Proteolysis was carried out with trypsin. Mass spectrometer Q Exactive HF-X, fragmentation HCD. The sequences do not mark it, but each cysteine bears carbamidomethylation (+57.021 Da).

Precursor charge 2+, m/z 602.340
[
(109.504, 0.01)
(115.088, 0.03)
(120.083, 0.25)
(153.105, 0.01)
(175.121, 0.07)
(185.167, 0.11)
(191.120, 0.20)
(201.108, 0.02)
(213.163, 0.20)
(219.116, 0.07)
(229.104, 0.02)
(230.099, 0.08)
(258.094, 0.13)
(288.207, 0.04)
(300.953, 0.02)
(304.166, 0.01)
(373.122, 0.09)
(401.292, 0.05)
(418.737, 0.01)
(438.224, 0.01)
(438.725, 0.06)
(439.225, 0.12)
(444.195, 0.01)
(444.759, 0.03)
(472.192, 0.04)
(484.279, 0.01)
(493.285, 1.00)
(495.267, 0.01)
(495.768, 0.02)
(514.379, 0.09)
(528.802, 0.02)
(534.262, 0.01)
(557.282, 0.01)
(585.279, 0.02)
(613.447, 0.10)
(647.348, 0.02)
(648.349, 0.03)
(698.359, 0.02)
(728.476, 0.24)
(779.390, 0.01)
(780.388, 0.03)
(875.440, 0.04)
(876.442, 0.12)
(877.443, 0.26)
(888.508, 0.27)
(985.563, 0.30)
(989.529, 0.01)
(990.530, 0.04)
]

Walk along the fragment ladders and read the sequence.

Precursor m/z = 602.340, charge = 2+, neutral mass = 1202.665 Da.

The y-ion series, read from the C-terminus, with a start of 19.018 (water plus a proton):
y1 175.121: +156.103 = R
y2 288.207: +113.086 = L/I
y3 401.292: +113.085 = L/I
y4 514.379: +113.087 = L/I
y5 613.447: +99.068 = V
y6 728.476: +115.029 = D
y7 888.508: +160.032 = C(+57.02)
y8 985.563: +97.055 = P
Interval from the last y ion to the full peptide (MH+): 218.11 = a gap, perhaps A + F

What the steps support is {218.11}PCDVLLLR; they leave the rest open. L stands for leucine or isoleucine, which have the same mass.

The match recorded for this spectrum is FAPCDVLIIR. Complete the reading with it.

218.11 Da is FA, whose residues add up to 218.106.
The whole peptide comes to 1202.648 Da, against 1202.665 measured.

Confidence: firm, 99%
Identified fragments: 175.121 = y1; 288.207 = y2; 401.292 = y3; 514.379 = y4; 613.447 = y5; 728.476 = y6; 888.508 = y7; 444.759 = y7^2; 985.563 = y8; 493.285 = y8^2; 528.802 = y9^2; 219.116 = b2; 484.279 = y8-H2O^2; 201.108 = b2-H2O; 191.120 = a2; 185.167 = internal-VL-CO; 213.163 = internal-VL; 230.099 = internal-PC-CO; 258.094 = internal-PC; 373.122 = internal-PCD; 472.192 = internal-PCDV; 585.279 = internal-PCDVL; 698.359 = internal-PCDVLI; 120.083 = imm F